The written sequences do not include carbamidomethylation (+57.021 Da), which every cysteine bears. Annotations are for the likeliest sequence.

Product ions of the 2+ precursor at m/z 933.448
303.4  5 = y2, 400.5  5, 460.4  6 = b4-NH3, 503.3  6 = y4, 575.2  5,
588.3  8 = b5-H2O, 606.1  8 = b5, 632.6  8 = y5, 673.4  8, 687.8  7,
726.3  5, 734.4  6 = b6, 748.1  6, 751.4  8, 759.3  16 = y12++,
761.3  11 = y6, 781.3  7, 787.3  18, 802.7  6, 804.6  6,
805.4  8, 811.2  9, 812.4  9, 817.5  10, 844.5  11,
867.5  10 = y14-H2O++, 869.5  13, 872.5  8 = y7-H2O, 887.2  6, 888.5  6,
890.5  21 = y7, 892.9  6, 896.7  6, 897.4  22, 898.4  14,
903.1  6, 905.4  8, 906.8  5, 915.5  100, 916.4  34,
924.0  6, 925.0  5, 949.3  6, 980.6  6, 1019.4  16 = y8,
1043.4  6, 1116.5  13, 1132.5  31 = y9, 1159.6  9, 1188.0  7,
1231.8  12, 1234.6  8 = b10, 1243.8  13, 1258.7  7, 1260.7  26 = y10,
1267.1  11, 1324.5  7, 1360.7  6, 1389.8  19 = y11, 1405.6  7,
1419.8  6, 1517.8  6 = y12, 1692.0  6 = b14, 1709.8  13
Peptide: NSFKEQLEEEEEAKR
P(correct): 0.99
Mods: none
Monoisotopic mass: 1864.8803 Da
Explained intensity: 31%
Cleavages seen: 11 of 14
Protein's organism: Canis lupus

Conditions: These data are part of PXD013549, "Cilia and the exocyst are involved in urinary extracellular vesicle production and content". In terms of species, the sample is from Canis lupus familiaris. Sample details: strain: MDCK; material: extracellular vesicles from conditioned medium; medium: MEM with 5% exosome-depleted FBS; extract: ultracentrifugation pellet, tryptic digest. Proteins were proteolysed with trypsin. The data come from LTQ Orbitrap Elite. Fragments were measured at unit resolution, so match them within 0.5 m/z.